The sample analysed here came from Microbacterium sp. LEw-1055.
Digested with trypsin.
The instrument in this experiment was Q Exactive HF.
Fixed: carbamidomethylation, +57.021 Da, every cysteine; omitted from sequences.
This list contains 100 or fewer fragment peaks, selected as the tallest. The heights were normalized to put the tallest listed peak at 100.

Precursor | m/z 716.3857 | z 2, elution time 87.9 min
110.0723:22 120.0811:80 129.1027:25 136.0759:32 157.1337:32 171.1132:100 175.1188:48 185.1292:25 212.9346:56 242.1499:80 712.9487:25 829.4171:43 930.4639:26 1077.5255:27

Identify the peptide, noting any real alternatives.
IGAIFTPSFPPER (99%)

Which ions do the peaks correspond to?
ion	m/z
imm(F)	120.0811
AI-CO internal	157.1337
b2+	171.1132
y1+	175.1188
AI internal	185.1292
b3+	242.1499
y7+	829.4171
y8+	930.4639
y9+	1077.5255

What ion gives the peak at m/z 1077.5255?
m/z 1077.5255 is y9+: the last 9 residues (FTPSFPPER), charge 1+.

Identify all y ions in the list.
y1, y7, y8 and y9.